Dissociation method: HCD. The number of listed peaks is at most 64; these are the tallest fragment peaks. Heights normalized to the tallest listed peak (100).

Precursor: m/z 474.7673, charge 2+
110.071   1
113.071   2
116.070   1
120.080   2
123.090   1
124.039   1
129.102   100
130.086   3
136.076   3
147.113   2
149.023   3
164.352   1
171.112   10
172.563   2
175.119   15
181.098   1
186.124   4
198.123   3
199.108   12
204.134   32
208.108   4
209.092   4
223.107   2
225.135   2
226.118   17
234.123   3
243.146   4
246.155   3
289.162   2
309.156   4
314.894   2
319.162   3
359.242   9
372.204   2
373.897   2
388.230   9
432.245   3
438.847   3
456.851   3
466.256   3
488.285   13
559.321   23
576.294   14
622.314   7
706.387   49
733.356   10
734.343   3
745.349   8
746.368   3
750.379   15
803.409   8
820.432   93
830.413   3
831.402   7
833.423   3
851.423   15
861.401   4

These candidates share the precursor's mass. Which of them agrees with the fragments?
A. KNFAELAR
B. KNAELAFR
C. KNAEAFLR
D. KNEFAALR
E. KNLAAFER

Final answer: A, KNFAELAR. Number of matched b and y ions: 8 for A, 4 for B, 4 for C, 5 for D and 4 for E.

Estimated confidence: confident
Fragment matches: 120.080 -> F immonium; 175.119 -> y1; 225.135 -> b2-H2O; 226.118 -> b2-NH3; 243.146 -> b2; 246.155 -> y2; 359.242 -> y3; 372.204 -> b3-H2O; 466.256 -> prec-NH3 2+; 488.285 -> y4; 559.321 -> y5; 706.387 -> y6; 803.409 -> y7-NH3; 820.432 -> y7